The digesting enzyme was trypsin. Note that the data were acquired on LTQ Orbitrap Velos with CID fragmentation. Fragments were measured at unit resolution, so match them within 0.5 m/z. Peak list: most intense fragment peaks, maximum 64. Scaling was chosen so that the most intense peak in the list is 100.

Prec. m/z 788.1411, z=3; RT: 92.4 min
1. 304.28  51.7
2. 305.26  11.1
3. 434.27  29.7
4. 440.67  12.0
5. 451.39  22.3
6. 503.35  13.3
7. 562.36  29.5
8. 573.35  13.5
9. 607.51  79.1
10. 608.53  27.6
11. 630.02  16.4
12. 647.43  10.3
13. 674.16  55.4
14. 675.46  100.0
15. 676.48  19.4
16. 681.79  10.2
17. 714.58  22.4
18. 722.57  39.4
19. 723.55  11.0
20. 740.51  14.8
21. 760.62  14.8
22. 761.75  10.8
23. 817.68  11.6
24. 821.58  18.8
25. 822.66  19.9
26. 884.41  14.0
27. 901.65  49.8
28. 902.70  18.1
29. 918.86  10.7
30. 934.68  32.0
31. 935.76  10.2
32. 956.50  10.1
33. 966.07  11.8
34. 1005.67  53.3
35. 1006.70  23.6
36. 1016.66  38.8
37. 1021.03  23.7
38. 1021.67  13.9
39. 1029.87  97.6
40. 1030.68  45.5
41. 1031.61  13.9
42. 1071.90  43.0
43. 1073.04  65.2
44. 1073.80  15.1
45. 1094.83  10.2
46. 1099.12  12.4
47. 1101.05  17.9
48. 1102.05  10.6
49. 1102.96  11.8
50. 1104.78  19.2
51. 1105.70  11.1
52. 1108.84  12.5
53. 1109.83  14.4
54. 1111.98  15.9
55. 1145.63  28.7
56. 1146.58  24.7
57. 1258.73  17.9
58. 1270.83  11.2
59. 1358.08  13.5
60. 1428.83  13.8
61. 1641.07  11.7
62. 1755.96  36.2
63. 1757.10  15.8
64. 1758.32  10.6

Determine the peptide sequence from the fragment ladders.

Precursor: m/z 788.1411; charge: 3+; neutral mass: 2361.401 Da.

y ions read from the C-terminal end; the starting point is water plus a proton (19.018):
y2 607.51: +588.49 = tentatively K(+304.21) + R, order unknown
y3 722.57: +115.06 = D
y4 821.58: +99.01 = V
y5 934.68: +113.10 = L/I
y6 1005.67: +70.99 = A
y7 1104.78: +99.11 = V
The last y ion falls 1257.63 short of MH+, which corresponds to a gap that this step does not resolve

b-ion ladder, read starting at the N-terminus, from a single proton (1.007):
b1 434.27: +433.26 = E with the terminal +304.21
b2 562.36: +128.09 = Q
b3 675.46: +113.10 = L/I
b5 901.65: +226.19 = tentatively E + P, or L/I + L/I, order unknown
b6 1016.66: +115.01 = D
b7 1145.63: +128.97 = E
b8 1258.73: +113.10 = L/I
b10 1428.83: +170.10 = tentatively A + V, or G + L/I, order unknown
b12 1641.07: +212.24 = tentatively D + P, or L/I + V, order unknown
b13 1755.96: +114.89 = D
MH+ less water exceeds the last b ion by 588.44, corresponding to tentatively K(+304.21) + R, order unknown

What the steps support is [+304.2054]-EQL[gap 226.19]DELVALVD[gap 588.49]; they leave the rest open. Any L could be I.

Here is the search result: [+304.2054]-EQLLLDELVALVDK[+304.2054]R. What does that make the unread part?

LL weighs 226.168, for the gap of 226.19.
K[+304.2054]R weighs 588.401, for the gap of 588.49.
The peptide's calculated mass is 2361.409 Da.

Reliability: very strong
Peak labels:
675.46	b(3)
607.51	y(2)
674.16	y(9)^2
1005.67	y(6)
304.28	y(2)^2
901.65	b(5)
722.57	y(3)
1016.66	b(6)
1755.96	b(13)
934.68	y(5)
434.27	b(1)
562.36	b(2)
1145.63	b(7)
608.53	y(2) isotope
1146.58	b(7) isotope
1006.70	y(6) isotope
451.39	b(5)^2
676.48	b(3) isotope
1104.78	y(7)
821.58	y(4)
902.70	b(5) isotope
1258.73	b(8)
630.02	b(8)^2
1757.10	b(13) isotope
1428.83	b(10)
573.35	b(7)^2
503.35	y(6)^2
1641.07	b(12)
1105.70	y(7) isotope
723.55	y(3) isotope
647.43	a(3)
1094.83	b(14)^2
935.76	y(5) isotope